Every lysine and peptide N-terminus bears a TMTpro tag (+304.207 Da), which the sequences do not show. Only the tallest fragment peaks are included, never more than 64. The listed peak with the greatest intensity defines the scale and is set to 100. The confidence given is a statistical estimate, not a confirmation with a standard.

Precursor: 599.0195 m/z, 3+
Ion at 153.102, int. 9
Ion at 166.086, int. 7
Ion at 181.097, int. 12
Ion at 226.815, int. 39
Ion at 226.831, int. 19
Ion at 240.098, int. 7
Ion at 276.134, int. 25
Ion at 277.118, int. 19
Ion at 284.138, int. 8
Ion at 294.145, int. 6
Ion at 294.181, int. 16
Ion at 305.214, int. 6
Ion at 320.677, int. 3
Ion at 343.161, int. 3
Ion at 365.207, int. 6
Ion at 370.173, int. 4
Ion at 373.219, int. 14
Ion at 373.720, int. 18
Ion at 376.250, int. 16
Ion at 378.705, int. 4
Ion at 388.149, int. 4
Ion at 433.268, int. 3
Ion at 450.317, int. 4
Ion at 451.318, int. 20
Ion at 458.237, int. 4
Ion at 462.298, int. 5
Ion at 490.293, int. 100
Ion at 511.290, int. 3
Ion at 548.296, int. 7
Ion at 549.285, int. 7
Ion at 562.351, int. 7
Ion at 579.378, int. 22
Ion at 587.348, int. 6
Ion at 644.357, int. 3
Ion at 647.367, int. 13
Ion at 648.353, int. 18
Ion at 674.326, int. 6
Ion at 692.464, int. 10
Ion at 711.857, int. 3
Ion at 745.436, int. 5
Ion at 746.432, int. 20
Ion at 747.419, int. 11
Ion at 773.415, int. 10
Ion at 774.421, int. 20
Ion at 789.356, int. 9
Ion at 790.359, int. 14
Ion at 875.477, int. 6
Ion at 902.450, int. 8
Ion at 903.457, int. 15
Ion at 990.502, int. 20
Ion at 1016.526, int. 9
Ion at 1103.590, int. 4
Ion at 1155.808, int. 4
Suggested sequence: QDVVQ[Deamidated]DLIQK
Certainty: strong, 95%
Modified residues: deamidation on Q5; Elemental formula: C67[13C]14H137N15[15N]4O25; Organism: Bdellovibrio bacteriovorus; Observed mass: 1794.037 Da
Peak labels: 305.214 tag ion, 433.268 b1, 451.318 y1, 548.296 b2, 562.351 y2-NH3, 579.378 y2, 647.367 b3, 692.464 y3, 746.432 b4, 875.477 b5, 990.502 b6, 1103.590 b7

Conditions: The enzyme used for digestion was trypsin. MS/MS acquired on Orbitrap Fusion Lumos.